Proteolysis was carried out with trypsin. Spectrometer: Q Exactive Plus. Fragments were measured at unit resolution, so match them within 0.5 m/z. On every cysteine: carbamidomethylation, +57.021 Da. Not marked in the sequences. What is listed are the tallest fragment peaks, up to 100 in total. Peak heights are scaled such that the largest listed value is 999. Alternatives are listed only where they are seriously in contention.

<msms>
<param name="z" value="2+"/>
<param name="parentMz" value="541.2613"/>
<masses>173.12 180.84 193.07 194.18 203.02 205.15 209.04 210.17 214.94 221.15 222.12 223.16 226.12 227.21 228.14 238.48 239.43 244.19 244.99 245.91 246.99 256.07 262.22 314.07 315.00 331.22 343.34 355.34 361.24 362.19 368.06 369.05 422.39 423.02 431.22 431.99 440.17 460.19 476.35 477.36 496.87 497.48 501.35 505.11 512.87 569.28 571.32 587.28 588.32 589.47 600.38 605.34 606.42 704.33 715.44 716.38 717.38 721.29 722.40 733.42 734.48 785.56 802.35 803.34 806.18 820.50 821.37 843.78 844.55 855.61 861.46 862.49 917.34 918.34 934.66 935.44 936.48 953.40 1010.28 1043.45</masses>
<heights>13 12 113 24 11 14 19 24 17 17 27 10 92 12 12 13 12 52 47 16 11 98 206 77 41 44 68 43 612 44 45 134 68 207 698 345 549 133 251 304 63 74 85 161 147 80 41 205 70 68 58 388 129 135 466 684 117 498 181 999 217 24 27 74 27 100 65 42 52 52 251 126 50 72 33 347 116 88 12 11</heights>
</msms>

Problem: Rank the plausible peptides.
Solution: GYKQEDVDK
Match confidence: very high

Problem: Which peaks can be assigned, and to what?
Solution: a2 = 193.07, b2 = 221.15, y2-H2O = 244.19, y2 = 262.22, b3-H2O = 331.22, y3-H2O = 343.34, y3 = 361.24, y3 isotope = 362.19, y7++ = 431.22, b4-NH3 = 460.19, y4 = 476.35, b4 = 477.36, y8++ = 512.87, y5-H2O = 587.28, y5 = 605.34, b6-NH3 = 704.33, y6-NH3 = 716.38, y6-NH3 isotope = 717.38, b6 = 721.29, b6 isotope = 722.40, y6 = 733.42, y6 isotope = 734.48, b7-H2O = 802.35, b7-NH3 = 803.34, b7 = 820.50, b7 isotope = 821.37, y7-NH3 = 844.55, y7 = 861.46, y7 isotope = 862.49, b8 = 935.44, b8 isotope = 936.48